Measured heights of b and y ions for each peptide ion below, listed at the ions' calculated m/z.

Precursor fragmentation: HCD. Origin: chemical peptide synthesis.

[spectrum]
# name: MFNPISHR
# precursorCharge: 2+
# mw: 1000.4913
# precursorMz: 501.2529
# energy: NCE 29
mz  Int.  assignment
175.119  7  y(1)+
279.116  26  b(2)+
305.177  18  y(5)++
312.178  4  y(2)+
362.198  17  y(6)++
393.159  12  b(3)+
399.210  16  y(3)+
435.733  5  y(7)++
512.294  8  y(4)+
609.347  100  y(5)+
723.390  55  y(6)+
870.458  12  y(7)+

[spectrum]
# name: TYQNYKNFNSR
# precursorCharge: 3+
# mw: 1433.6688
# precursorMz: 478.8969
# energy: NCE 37
mz  Int.  assignment
175.119  13  y(1)+
262.151  12  y(2)+
265.118  5  b(2)+
376.194  18  y(3)+
383.204  9  y(6)++
393.177  2  b(3)+
464.735  5  y(7)++
521.757  8  y(8)++
523.262  41  y(4)+
585.786  2  y(9)++
637.305  100  y(5)+
667.318  5  y(10)++
765.400  45  y(6)+
928.464  28  y(7)+
1042.506  18  y(8)+

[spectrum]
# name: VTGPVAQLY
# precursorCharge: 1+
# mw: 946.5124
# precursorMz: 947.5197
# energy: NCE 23
mz  Int.  assignment
295.165  2  y(2)+
355.198  5  b(4)+
423.224  8  y(3)+
454.266  16  b(5)+
494.261  7  y(4)+
525.303  28  b(6)+
653.362  56  b(7)+
690.382  16  y(6)+
747.404  46  y(7)+
766.446  100  b(8)+
848.451  4  y(8)+

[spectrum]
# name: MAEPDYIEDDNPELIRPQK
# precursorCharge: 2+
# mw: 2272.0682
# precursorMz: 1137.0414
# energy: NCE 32
mz  Int.  assignment
203.085  40  b(2)+
332.127  31  b(3)+
372.224  28  y(3)+
528.325  54  y(4)+
544.207  7  b(5)+
641.409  25  y(5)+
707.271  19  b(6)+
754.493  22  y(6)+
820.355  10  b(7)+
865.441  16  y(14)++
883.536  8  y(7)+
971.481  70  y(16)++
980.589  99  y(8)+
1094.632  62  y(9)+
1209.659  30  y(10)+
1324.686  46  y(11)+
1453.728  100  y(12)+
1566.812  43  y(13)+
1729.875  9  y(14)+
1844.902  6  y(15)+
1941.955  18  y(16)+

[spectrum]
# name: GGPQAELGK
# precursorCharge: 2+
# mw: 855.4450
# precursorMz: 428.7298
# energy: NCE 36
mz  Int.  assignment
115.050  15  b(2)+
147.113  35  y(1)+
204.134  100  y(2)+
212.103  8  b(3)+
317.218  78  y(3)+
340.162  2  b(4)+
371.708  61  y(7)++
400.219  2  y(8)++
446.261  23  y(4)+
517.298  95  y(5)+
645.357  49  y(6)+
742.409  11  y(7)+

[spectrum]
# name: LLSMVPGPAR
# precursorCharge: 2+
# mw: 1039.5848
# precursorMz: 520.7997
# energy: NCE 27
mz  Int.  assignment
175.119  1  y(1)+
227.175  20  b(2)+
249.145  3  y(5)++
298.679  1  y(6)++
314.207  9  b(3)+
400.230  3  y(4)+
445.248  4  b(4)+
497.283  100  y(5)+
544.316  5  b(5)+
596.352  14  y(6)+
727.392  11  y(7)+
814.424  70  y(8)+
927.508  4  y(9)+

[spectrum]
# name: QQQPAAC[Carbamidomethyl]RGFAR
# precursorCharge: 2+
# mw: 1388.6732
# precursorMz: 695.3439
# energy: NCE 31
mz  Int.  assignment
175.119  100  y(1)+
246.156  8  y(2)+
257.124  70  b(2)+
385.183  24  b(3)+
450.246  30  y(4)+
499.235  13  b(9)++
503.256  44  y(9)++
567.285  31  y(10)++
631.315  23  y(11)++
837.415  11  y(7)+
1005.505  37  y(9)+
1215.569  31  b(11)+

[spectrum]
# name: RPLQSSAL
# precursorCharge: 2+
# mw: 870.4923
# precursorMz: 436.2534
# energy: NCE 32
mz  Int.  assignment
132.102  100  y(1)+
203.139  42  y(2)+
248.156  22  b(4)++
254.161  28  b(2)+
290.171  2  y(3)+
291.672  2  b(5)++
367.245  33  b(3)+
495.304  34  b(4)+
582.336  21  b(5)+
669.368  79  b(6)+
740.405  88  b(7)+

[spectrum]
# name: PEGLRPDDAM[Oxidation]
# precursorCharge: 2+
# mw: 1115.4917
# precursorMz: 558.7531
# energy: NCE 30
mz  Int.  assignment
166.053  75  y(1)+
227.103  59  b(2)+
237.090  22  y(2)+
284.124  13  b(3)+
352.117  5  y(3)+
383.198  5  b(7)++
397.208  7  b(4)+
440.712  24  b(8)++
476.230  31  b(9)++
553.309  22  b(5)+
564.197  22  y(5)+
720.298  21  y(6)+
765.389  12  b(7)+
833.382  5  y(7)+
880.416  42  b(8)+
890.404  100  y(8)+
951.453  61  b(9)+
1019.446  62  y(9)+

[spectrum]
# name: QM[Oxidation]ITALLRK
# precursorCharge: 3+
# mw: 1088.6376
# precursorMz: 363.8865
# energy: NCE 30
mz  Int.  assignment
147.113  9  y(1)+
208.653  6  y(3)++
265.195  19  y(4)++
276.101  6  b(2)+
300.713  19  y(5)++
303.214  20  y(2)+
351.237  32  y(6)++
389.185  4  b(3)+
407.779  17  y(7)++
416.298  100  y(3)+
490.233  3  b(4)+
529.382  69  y(4)+
561.270  1  b(5)+
600.419  60  y(5)+
701.467  41  y(6)+
814.551  1  y(7)+

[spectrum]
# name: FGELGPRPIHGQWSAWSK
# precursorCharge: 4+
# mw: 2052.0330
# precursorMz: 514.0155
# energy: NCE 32
mz  Int.  assignment
147.113  13  y(1)+
205.097  7  b(2)+
234.145  12  y(2)+
334.140  3  b(3)+
420.224  4  y(3)+
491.261  3  y(4)+
492.590  1  b(13)+++
517.272  2  y(13)+++
536.279  6  y(14)+++
543.759  5  y(9)++
573.974  19  y(15)+++
578.293  10  y(5)+
581.312  2  b(11)++
616.988  15  y(16)+++
635.995  100  y(17)+++
636.316  93  b(17)+++
645.341  3  b(12)++
648.828  2  y(11)++
764.373  11  y(6)+
775.405  6  y(13)++
803.916  12  y(14)++
860.458  7  y(15)++
892.431  3  y(7)+
949.453  11  y(8)+

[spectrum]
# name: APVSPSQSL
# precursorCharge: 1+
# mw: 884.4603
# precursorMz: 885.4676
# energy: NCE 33
mz  Int.  assignment
132.102  3  y(1)+
169.097  10  b(2)+
219.134  3  y(2)+
268.166  7  b(3)+
347.193  12  y(3)+
355.198  23  b(4)+
434.225  8  y(4)+
452.250  3  b(5)+
531.277  100  y(5)+
539.282  8  b(6)+
618.309  41  y(6)+
667.341  11  b(7)+
754.373  6  b(8)+
814.430  10  y(8)+